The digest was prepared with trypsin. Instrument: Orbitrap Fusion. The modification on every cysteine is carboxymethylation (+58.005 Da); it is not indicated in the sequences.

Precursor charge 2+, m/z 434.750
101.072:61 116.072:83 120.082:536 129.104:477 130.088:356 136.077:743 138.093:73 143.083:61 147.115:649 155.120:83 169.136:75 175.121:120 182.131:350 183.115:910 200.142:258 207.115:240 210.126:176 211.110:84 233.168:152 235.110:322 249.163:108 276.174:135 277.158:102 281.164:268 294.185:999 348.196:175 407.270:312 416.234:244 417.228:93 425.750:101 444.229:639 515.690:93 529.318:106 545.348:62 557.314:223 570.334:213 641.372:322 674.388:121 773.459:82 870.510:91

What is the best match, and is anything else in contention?
QVAYIFK
Confidence: secure, 99%

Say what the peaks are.
y2 294.185, immonium Y 136.077, y1 147.115, b4-H2O 444.229, immonium F 120.082, y1-H2O 129.104, y1-NH3 130.088, y5 641.372, internal AY 235.110, y3 407.270, b3-H2O 281.164, a2 200.142, internal AY-CO 207.115, b5-H2O 557.314, y4 570.334, b2-H2O 210.126, internal AYI 348.196, y2-H2O 276.174, y2-NH3 277.158, p-H2O²⁺ 425.750, b2-NH3 211.110, a1 101.072

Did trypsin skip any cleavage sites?
Zero missed sites.

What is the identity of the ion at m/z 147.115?
The peak at m/z 147.115 is the ion y1, which here means the last residue (K), charge 1+.

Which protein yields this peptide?
Adenylyl cyclase-associated protein (CAP2, A0A4X1VN46), residues 352 to 358; number of other genes with the same peptide: 10.

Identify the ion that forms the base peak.
Peak at m/z 294.185, assigned y2: the last 2 residues (FK), charge 1+.